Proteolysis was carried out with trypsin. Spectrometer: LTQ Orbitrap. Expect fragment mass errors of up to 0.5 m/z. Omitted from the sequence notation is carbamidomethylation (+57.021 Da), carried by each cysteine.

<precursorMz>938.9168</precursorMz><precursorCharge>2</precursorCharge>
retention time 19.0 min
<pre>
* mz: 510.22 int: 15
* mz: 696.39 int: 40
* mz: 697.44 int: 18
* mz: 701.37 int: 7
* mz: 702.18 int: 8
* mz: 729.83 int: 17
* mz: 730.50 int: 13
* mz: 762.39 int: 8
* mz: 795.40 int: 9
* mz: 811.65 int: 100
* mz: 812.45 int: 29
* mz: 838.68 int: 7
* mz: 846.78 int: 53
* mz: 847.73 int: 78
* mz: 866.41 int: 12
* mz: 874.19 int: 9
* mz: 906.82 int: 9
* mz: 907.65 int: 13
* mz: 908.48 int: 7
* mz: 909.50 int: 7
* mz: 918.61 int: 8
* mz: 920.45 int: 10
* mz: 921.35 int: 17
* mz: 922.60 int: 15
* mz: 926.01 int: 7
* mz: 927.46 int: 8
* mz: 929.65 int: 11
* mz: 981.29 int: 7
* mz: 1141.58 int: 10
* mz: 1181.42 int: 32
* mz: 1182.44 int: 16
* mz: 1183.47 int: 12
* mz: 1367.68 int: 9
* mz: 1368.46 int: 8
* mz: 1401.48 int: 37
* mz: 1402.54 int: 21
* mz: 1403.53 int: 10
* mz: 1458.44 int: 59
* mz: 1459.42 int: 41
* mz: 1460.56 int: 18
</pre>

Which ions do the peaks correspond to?
510.22  y4
696.39  y5
795.40  y6
866.41  y7
981.29  y8
1141.58  y9
1401.48  y11
701.37  y11^2
1458.44  y12
729.83  y12^2
811.65  y13^2
846.78  y14^2
1181.42  b11
1367.68  b12
697.44  y5 M+1
1182.44  b11 M+1
1402.54  y11 M+1
1459.42  y12 M+1

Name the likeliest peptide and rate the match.
AIAYGPYCDAVWM(+15.99)ESK (prob. 0.99)

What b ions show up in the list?
b11 and b12.